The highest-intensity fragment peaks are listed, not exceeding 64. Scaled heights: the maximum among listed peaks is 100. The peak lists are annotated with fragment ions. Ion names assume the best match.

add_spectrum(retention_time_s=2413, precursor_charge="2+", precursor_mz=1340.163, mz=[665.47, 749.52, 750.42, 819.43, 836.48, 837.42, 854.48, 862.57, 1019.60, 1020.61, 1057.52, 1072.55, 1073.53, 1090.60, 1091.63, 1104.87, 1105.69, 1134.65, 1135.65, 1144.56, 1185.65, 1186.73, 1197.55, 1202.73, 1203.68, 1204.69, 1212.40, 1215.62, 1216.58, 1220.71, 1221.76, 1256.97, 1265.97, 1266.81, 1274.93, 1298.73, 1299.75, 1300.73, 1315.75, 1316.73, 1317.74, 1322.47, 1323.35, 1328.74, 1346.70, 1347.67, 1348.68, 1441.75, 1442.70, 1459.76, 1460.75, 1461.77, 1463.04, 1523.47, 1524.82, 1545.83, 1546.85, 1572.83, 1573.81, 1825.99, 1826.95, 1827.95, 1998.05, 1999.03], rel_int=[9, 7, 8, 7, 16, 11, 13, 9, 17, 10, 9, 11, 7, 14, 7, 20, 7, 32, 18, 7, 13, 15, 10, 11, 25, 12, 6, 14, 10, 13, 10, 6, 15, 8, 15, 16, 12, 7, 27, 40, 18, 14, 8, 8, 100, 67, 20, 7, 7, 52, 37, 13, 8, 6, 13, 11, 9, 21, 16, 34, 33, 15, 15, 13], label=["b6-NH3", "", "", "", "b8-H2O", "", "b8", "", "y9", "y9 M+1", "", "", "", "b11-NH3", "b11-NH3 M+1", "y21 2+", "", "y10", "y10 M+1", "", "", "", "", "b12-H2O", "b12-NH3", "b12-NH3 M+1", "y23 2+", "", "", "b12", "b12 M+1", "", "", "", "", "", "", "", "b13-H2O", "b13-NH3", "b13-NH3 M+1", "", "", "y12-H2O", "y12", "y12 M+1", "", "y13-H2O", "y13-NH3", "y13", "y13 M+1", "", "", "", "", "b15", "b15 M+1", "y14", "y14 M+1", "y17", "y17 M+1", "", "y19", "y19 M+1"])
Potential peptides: {"QQNTPIGDGPVLLPDN(+0.98)HYLSTQSAL": "uncertain", "QQNTPIGDGPVLLPDNHYLSTQ(+0.98)SAL": "outside chance"}
These differ only in where the modification sits.
Precursor neutral mass: 2678.311 Da

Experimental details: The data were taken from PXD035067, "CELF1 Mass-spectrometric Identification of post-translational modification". Species of origin: Homo sapiens. Protein cleavage by chymotrypsin. Recorded with CID fragmentation (instrument: Orbitrap Fusion Lumos). MS2 resolution: low (0.5 m/z tolerance).